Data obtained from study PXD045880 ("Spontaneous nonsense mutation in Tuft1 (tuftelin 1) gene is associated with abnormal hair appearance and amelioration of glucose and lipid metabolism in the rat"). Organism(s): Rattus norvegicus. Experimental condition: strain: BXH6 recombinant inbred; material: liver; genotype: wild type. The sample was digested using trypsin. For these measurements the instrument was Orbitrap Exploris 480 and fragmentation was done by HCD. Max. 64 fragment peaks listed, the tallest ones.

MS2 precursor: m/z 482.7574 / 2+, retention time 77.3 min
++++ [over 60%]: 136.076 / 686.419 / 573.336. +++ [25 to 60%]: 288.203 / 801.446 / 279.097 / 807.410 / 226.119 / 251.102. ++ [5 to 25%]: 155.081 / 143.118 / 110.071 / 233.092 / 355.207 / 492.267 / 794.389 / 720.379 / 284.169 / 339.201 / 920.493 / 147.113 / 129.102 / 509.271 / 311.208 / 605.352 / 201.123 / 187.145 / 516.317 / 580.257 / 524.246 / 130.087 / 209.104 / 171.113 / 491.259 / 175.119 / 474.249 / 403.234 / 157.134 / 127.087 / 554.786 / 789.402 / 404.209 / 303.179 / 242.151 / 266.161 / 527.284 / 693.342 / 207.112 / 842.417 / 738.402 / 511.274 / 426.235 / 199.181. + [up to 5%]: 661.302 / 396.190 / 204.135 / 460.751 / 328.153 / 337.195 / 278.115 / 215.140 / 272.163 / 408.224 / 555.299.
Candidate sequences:
1) GLTLNC[+45.9877]LGK - 0.90
Mods: methylthio (MMTS) blocking on C6
Calculated monoisotopic mass: 963.4882 Da
Mass error: +12.5 ppm
Share of listed intensity explained: 11%
Backbone bonds with an ion: 5 of 8
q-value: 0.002
Stretches of unproven order: G1-L2, N5-L7
Peak identities: 147.113 -> y1, 204.135 -> y2, 580.257 -> y5, 693.342 -> y6, 794.389 -> y7, 171.113 -> b2, 272.163 -> b3, 129.102 -> y1-H2O, 130.087 -> y1-NH3, 143.118 -> a2